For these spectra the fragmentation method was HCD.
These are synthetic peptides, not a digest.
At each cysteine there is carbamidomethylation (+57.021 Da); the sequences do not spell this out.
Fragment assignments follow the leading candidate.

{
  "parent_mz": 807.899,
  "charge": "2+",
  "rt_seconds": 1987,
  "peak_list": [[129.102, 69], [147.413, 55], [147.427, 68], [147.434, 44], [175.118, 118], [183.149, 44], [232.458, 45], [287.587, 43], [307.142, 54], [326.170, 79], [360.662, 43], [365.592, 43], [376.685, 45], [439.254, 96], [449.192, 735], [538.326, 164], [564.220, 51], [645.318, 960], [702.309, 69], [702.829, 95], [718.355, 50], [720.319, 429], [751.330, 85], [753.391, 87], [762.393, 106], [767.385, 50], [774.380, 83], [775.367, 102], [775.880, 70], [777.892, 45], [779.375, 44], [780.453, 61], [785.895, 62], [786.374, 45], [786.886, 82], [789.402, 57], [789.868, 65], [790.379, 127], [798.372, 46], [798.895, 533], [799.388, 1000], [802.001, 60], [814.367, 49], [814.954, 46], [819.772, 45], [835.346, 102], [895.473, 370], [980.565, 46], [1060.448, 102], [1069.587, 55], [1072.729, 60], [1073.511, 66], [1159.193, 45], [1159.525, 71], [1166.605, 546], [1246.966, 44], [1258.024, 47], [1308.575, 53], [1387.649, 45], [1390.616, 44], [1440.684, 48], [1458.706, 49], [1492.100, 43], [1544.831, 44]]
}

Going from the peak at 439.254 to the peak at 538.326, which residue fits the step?
The spacing of 99.072 matches valine (V), whose residue mass is 99.068.

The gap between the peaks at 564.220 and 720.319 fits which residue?
A gap of 156.099 fits arginine (R), residue mass 156.101.

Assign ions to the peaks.
y1 +R (175.118) | y4 +GGC (449.192) | y5 +D (564.220) | y6 +R (720.319) | y7 +D (835.346) | y11++ (645.318) | y12++ +D (702.829) | b3 +PID (326.170) | b4 +L (439.254) | b5 +V (538.326) | b7 +IE (780.453) | b8 +D (895.473) | b10 +RD (1166.605) | b13 +GGC (1440.684) | y6-H2O (702.309) | y9-NH3 (1060.448) | y10-NH3 (1159.525) | a2 (183.149) | prec-H2O++ (798.895) | prec-NH3++ (799.388)

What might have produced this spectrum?
PIDLVIEDRDGGCR
Match probability: 0.99
Other candidates: none

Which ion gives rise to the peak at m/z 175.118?
m/z 175.118 = y1; the last residue (R), charge 1+.

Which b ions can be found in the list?
b3, b4, b5, b7, b8, b10 and b13.